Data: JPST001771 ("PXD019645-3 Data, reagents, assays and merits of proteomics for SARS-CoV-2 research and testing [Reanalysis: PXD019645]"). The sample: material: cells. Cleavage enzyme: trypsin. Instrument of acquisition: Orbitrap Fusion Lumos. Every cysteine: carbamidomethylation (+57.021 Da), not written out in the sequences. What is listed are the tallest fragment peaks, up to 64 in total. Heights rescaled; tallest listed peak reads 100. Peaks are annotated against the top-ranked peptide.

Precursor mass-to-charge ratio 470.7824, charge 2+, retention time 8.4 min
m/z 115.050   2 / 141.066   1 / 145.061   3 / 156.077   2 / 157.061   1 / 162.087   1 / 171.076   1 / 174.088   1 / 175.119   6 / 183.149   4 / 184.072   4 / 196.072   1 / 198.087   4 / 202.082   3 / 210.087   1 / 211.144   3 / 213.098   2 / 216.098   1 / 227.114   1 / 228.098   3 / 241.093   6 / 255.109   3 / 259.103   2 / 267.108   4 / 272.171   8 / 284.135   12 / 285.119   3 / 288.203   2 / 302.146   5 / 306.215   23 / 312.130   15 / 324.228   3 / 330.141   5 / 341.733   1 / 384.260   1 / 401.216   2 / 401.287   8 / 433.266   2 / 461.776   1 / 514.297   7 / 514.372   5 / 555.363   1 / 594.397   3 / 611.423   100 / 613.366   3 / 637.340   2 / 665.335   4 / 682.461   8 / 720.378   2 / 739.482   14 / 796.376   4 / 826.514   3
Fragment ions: y1 175.119, y2 288.203, y3 401.287, y4 514.372, y5 611.423, y5++ 306.215, y6 682.461, y6++ 341.733, y7 739.482, y8 826.514, b2 115.050, b3 202.082, b4 259.103, b5 330.141, y3-NH3 384.260, y5-NH3 594.397, y9-H2O++ 433.266, b3-H2O 184.072, b4-H2O 241.093, b5-H2O 312.130, a3 174.088, a5 302.146, p-H2O++ 461.776, int PI-CO 183.149, int SGA-H2O 198.087, int PI 211.144, int SGA 216.098, int PIL 324.228
Ranked matches:
1. GGSGAPILLR, 99%
Modifications: none | Molecular formula: C41H73N13O12 | Calculated mass: 939.5502 Da | Precursor mass error: +0.1 ppm | Matched intensity: 76%
Apparently also in the isolation window: GSGVHGGLMVLEPR (3+, m/z 470.25): b2 145.061, y2 272.171, y3 401.216, y4 514.297, y5 613.366, b8 665.335, b9 796.376